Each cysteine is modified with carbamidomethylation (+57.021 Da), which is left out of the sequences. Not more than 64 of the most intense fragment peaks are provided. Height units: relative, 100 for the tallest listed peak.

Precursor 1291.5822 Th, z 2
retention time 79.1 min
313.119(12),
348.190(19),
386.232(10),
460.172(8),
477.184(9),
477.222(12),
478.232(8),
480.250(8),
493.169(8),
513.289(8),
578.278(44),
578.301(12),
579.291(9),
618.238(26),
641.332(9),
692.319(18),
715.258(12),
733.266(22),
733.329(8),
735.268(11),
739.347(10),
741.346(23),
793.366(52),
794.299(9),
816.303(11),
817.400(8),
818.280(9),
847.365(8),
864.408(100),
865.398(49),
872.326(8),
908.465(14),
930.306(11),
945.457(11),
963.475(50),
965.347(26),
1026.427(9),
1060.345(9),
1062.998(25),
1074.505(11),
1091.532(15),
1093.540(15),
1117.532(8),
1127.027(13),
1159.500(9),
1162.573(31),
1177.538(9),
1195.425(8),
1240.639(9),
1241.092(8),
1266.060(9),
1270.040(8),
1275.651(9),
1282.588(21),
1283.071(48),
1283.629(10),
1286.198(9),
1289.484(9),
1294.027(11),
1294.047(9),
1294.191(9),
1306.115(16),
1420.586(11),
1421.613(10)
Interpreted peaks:
348.19	y3+ +NSK
477.22	y4+ +E
578.28	y5+ +T
692.32	y6+ +N
793.37	y7+ +T
864.41	y8+ +A
963.48	y9+ +V
1091.53	y10+ +Q
1162.57	y11+ +A
1275.65	y12+ +L
460.17	b4+
618.24	b6+ +AS
733.27	b7+ +D
965.35	b9+ +TM
1420.59	b13+
847.37	y8-NH3+
945.46	y9-H2O+
1074.51	y10-NH3+
1117.53	y21-H2O++
313.12	b3-H2O+
715.26	b7-H2O+
816.30	b8-H2O+
1289.48	b12-H2O+
1282.59	precursor-H2O++
1283.07	precursor-NH3++
Suggested sequence: NDTEASDTMNDILAQVATNTENSK
ID confidence: 0.99
Close rivals: none close
PTMs: none; Elemental formula: C102H168N30O46S; Precursor error: +1.9 ppm; Share of listed intensity explained: 57%; Backbone bonds with an ion: 14 of 23; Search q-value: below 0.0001; Neutral mass: 2581.150 Da

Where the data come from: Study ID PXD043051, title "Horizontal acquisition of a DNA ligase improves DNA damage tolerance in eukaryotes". The sample was taken from Adineta vaga. The sample: material: whole animal soluble protein extract. The digestion used trypsin. Note that the instrument was timsTOF Pro.